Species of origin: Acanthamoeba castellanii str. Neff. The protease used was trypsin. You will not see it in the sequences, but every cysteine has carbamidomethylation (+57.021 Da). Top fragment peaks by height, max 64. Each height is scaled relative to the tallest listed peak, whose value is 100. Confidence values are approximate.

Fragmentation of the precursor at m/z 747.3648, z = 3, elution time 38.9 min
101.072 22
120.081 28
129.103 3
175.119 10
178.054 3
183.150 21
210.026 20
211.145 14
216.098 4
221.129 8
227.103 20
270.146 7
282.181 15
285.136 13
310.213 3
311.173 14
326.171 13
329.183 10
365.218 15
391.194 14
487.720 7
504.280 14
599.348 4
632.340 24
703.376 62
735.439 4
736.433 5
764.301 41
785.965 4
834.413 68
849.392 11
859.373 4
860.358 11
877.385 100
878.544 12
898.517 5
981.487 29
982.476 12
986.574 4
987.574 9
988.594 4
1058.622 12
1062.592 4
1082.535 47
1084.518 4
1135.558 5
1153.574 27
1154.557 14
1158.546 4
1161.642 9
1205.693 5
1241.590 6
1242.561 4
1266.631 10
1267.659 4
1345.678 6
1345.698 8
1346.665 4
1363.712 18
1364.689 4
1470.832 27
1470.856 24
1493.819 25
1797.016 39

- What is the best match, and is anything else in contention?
  FHSYDNIPLATFMAQLSER
Confidence: 0.99

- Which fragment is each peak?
  - immonium Q, 101.072
- immonium F, 120.081
- y1, 175.119
- internal IP-CO, 183.150
- internal IP, 211.145
- internal PLA, 282.181
- b2, 285.136
- internal QLS-H2O, 311.173
- internal QLS, 329.183
- y3, 391.194
- b8++, 487.720
- y4, 504.280
- y5, 632.340
- y6, 703.376
- b6, 764.301
- y7, 834.413
- a7, 849.392
- b7-H2O, 859.373
- b7-NH3, 860.358
- b7, 877.385
- y8, 981.487
- y9, 1082.535
- y10-H2O, 1135.558
- y10, 1153.574
- b10, 1158.546
- b11-H2O, 1241.590
- y12-H2O, 1345.698
- y12-NH3, 1346.665
- y12, 1363.712

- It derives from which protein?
  Pyruvate decarboxylase (ACA1_097280, L8GJP7), residues 319 to 337.

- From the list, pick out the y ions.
  y1, y3, y4, y5, y6, y7, y8, y9, y10 and y12.